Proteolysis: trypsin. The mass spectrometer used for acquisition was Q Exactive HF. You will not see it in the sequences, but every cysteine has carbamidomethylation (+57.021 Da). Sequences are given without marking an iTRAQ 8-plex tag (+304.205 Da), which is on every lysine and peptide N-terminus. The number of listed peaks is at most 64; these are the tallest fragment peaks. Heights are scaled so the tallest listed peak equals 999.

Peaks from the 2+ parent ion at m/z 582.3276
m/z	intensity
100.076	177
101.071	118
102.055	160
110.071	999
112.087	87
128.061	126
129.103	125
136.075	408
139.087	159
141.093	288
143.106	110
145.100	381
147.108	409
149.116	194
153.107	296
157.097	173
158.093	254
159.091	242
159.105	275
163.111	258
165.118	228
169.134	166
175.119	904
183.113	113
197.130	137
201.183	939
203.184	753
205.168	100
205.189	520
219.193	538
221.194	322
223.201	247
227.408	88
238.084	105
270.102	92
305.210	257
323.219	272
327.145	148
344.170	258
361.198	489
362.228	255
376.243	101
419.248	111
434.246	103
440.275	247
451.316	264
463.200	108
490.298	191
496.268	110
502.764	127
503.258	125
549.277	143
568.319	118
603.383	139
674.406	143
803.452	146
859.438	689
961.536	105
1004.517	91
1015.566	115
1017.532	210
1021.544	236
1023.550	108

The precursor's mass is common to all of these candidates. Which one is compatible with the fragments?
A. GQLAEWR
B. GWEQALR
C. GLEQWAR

A. The number of matched b and y ions is 7 for A, 2 for B and 2 for C.

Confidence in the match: 98%
Matched peaks:
y1 175.12
y2 361.20
y2-NH3 344.17
cleaved tag 305.21
b1 362.23
y1-NH3 158.09
immonium W 159.09
b2 490.30
immonium E 102.06
b5 803.45
b4 674.41
b3 603.38
immonium Q 101.07
immonium R-NH3 112.09